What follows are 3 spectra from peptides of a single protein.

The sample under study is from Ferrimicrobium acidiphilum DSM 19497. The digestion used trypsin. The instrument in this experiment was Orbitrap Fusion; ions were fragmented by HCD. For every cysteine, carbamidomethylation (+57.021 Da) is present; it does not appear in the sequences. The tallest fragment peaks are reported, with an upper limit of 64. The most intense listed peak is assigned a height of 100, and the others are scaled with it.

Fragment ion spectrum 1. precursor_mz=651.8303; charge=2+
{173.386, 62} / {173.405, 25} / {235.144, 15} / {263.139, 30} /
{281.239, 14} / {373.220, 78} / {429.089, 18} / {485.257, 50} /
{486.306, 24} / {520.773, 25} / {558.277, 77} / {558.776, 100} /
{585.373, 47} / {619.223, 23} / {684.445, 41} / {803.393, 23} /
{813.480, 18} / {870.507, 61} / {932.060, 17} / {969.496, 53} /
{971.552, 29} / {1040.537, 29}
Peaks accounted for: 373.220 y3 | 486.306 y4 | 585.373 y5 | 619.223 b6 | 684.445 y6 | 813.480 y7 | 870.507 y8 | 971.552 y9
Candidate: DTDTGEVVIPTR (99%)

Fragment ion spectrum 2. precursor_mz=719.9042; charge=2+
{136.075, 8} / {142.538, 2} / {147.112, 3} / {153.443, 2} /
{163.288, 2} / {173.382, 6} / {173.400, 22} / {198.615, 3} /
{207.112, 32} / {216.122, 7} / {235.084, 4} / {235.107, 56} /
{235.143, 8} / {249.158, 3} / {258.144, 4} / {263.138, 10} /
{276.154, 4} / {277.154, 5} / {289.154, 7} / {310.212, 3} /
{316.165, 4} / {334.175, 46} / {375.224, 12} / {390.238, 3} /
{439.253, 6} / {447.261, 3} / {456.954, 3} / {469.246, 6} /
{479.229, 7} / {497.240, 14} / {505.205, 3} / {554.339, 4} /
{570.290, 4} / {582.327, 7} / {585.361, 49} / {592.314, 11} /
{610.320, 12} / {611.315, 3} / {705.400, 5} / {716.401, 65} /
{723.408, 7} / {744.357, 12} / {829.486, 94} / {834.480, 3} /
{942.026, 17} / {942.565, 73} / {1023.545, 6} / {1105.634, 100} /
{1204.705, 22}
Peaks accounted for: 136.075 Imm-Y | 147.112 y1 | 207.112 a2 | 235.107 b2 | 235.143 VY-CO internal | 249.158 YL-CO internal | 258.144 y2-H2O | 263.138 VY internal | 276.154 y2 | 277.154 YL internal | 310.212 PIV internal | 316.165 b3-H2O | 334.175 b3 | 375.224 y3 | 390.238 YLL internal | 439.253 PIVQ[Deamidated] internal | 469.246 a4 | 479.229 b4-H2O | 497.240 b4 | 582.327 a5 | 585.361 y5 | 592.314 b5-H2O | 610.320 b5 | 705.400 b6-H2O | 716.401 y6 | 723.408 b6 | 829.486 y7 | 942.565 y8 | 1105.634 y9 | 1204.705 y10
Candidate: SFVYLLMPIVQ[Deamidated]K (99%)

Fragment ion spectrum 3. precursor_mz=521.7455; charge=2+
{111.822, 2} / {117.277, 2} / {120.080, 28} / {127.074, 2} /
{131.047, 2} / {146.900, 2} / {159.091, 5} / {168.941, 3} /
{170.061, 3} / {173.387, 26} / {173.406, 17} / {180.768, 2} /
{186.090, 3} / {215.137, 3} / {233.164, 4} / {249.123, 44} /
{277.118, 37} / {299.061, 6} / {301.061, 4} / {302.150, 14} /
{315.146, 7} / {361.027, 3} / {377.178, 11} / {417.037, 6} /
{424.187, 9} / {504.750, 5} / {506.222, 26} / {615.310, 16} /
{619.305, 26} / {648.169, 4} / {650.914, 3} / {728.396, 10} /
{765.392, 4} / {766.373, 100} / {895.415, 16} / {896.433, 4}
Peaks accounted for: 120.080 Imm-F | 249.123 a2 | 277.118 b2 | 377.178 y3 | 424.187 b3 | 506.222 y4 | 619.305 y5 | 766.373 y6 | 895.415 y7
Candidate: FEFLESN[Deamidated]R (95%)

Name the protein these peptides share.
DNA polymerase III subunit beta (dnaN, A0A0D8FT37).

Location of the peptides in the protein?
DTDTGEVVIPTR (184-195), FEFLESNR (339-346), SFVYLLMPIVQK (357-368).

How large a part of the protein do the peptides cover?
9% coverage, from 32 of 368 residues.